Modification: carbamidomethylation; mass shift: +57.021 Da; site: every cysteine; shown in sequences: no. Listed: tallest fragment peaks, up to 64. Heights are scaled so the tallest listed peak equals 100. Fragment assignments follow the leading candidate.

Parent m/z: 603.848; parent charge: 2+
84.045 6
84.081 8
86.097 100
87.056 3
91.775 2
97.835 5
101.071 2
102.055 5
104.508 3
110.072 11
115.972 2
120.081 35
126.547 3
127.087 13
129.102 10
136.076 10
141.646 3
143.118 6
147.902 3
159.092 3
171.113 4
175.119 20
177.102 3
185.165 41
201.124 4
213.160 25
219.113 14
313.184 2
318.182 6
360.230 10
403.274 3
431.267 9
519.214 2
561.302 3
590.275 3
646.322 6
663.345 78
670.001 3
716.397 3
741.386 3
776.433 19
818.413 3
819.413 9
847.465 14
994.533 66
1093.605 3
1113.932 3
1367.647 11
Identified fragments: 175.119 (y1+ +R); 663.345 (y5+); 776.433 (y6+ +I); 847.465 (y7+ +A); 994.533 (y8+ +F); 1093.605 (y9+ +V); 213.160 (b2+ +IV); 360.230 (b3+ +F); 431.267 (b4+ +A); 646.322 (y5-NH3+); 185.165 (a2+); 219.113 (internal-FA); 318.182 (internal-VFA); 86.097 (immonium L/I); 120.081 (immonium F); 136.076 (immonium Y)
Match: IVFAIPYLDR
Confidence: very high, 99%
Lower-ranked matches: -
Calculated mass: 1205.6808 Da
Share of listed intensity explained: 76%
Bonds covered: 6 of 9
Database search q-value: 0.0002
Protein: Glycerol-3-phosphate dehydrogenase (glpD, P52111)
Location: 265-274
Stretches of unproven order: P6-D9

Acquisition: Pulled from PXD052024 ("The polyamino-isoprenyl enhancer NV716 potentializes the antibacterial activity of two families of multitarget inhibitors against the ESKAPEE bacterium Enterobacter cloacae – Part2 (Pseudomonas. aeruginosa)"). Material from Pseudomonas aeruginosa BWHPSA046 was analysed. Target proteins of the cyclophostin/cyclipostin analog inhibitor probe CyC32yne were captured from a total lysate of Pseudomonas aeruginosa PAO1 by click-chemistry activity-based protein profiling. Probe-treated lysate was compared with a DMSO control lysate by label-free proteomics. Recorded for this sample: strain: PAO1; material: total cell lysate; extract: streptavidin enrichment of desthiobiotin-clicked proteins. Enzymatic digestion was performed using trypsin. Tandem mass spectra were obtained on Q Exactive Plus. Fragment peaks have been charge-reduced to 1+ wherever their charge could be determined.